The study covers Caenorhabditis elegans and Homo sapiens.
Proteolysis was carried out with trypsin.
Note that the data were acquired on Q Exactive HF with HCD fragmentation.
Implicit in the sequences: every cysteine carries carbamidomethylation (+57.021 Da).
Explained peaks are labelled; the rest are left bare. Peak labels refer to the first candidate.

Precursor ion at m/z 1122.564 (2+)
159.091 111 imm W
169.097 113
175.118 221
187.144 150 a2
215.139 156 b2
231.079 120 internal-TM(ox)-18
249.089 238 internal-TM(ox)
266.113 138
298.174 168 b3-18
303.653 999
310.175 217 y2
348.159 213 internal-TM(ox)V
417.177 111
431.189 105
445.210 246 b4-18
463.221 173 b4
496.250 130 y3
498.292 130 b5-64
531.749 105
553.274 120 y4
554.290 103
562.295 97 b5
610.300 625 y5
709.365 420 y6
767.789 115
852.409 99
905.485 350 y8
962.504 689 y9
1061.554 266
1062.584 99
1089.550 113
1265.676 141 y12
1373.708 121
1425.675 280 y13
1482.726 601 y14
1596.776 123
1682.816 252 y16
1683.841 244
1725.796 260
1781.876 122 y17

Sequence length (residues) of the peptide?
Peptide length = 21 residues.

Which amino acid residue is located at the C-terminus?
That is lysine (K).

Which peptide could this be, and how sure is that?
TLTM(ox)VSLGCGFVGPVVGGWYK (confidence 0.99)

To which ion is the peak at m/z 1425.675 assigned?
Peak at m/z 1425.675, assigned y13: the last 13 residues (CGFVGPVVGGWYK), charge 1+.

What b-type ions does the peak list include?
b2, b4 and b5.

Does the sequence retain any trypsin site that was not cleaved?
None.